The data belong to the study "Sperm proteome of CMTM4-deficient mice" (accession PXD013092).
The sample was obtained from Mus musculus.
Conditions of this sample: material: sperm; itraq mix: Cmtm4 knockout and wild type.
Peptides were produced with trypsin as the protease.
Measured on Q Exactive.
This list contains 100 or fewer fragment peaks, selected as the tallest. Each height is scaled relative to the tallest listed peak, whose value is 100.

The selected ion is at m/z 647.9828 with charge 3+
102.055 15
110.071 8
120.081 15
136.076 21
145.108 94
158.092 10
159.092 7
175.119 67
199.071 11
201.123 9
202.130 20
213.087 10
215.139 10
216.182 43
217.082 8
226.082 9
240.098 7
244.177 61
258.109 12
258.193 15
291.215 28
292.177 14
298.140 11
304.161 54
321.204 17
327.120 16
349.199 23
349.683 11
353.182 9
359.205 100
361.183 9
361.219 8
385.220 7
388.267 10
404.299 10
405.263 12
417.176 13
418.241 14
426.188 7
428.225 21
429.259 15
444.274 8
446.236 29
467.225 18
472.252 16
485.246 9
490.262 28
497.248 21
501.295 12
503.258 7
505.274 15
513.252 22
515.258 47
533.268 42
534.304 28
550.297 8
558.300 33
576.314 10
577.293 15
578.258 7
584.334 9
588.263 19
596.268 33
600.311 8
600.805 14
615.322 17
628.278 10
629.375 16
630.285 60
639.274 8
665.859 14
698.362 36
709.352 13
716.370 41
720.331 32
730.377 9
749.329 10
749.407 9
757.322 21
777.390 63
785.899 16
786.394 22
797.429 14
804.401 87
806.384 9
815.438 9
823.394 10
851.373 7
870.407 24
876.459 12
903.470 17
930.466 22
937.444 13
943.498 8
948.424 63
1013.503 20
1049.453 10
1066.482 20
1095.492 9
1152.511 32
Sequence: (+144.10)-FLENEVENNIEYER
How sure: secure
Modifications: an iTRAQ 4-plex tag on the N-terminus; Formula: C82[13C]3H128N21[15N]O30; Calculated monoisotopic mass: 1940.9238 Da; Mass error: +1.4 ppm; Explained intensity: 25%; Backbone bonds with an ion: 12 of 13; Source protein: Coiled-coil domain-containing protein 39 (Ccdc39, Q9D5Y1); Position in protein: 268-281; Taxon: Mus musculus; Measured neutral mass: 1940.927 Da; Order not fixed by the main ion series: N4-E5
Matched peaks:
- 145.108: tag ion
- 175.119: y1
- 777.390: b5
- 304.161: y2
- 596.268: y4
- 534.304: b3
- 136.076: Y immonium
- 1066.482: y8
- 467.225: y3
- 120.081: F immonium
- 102.055: E immonium
- 292.177: b1
- 937.444: y7
- 709.352: y5
- 405.263: b2
- 876.459: b6
- 823.394: y6
- 1049.453: y8-NH3
- 158.092: y1-NH3
- 578.258: y4-H2O